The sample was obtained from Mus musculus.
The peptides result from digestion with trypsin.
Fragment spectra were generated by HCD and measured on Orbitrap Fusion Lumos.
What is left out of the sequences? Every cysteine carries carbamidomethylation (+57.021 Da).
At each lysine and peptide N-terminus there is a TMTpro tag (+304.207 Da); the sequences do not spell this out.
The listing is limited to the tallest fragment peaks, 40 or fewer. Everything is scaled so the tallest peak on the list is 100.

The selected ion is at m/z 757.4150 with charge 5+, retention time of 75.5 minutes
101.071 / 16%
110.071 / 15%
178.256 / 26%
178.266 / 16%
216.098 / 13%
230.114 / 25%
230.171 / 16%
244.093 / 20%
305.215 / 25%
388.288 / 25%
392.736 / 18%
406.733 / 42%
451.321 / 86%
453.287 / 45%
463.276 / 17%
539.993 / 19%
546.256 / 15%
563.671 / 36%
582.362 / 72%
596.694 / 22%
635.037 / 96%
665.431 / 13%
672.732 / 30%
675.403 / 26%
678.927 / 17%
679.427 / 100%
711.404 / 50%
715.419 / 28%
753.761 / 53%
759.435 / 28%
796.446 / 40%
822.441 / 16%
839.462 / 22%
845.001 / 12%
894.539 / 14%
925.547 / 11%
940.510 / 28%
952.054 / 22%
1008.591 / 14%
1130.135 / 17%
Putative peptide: LQEHLKPYAVDLQDQINTQTQEMK (probable, 90%)
Precursor error: -2.9 ppm
Matched intensity: 87%
Protein: Apolipoprotein A-IV (Apoa4, P06728)
Position in protein: 131-154
Organism: Mus musculus
Interpreted peaks:
- imm Q, 101.07
- imm H, 110.07
- internal NT, 216.10
- internal TQ, 230.11
- internal QD, 244.09
- whole tag, 305.22
- b4 2+, 406.73
- y1, 451.32
- b6 3+, 453.29
- b5 2+, 463.28
- b8 3+, 539.99
- internal PYAVD, 546.26
- b9 3+, 563.67
- y2, 582.36
- b10 3+, 596.69
- b11 3+, 635.04
- b12 3+, 672.73
- b3, 675.40
- b6 2+, 679.43
- y3, 711.40
- b13 3+, 715.42
- b14 3+, 753.76
- b15 3+, 796.45
- y4-NH3, 822.44
- y4, 839.46
- b9 2+, 845.00
- b10 2+, 894.54
- b5, 925.55
- y5, 940.51
- b11 2+, 952.05
- b12 2+, 1008.59
- b14 2+, 1130.14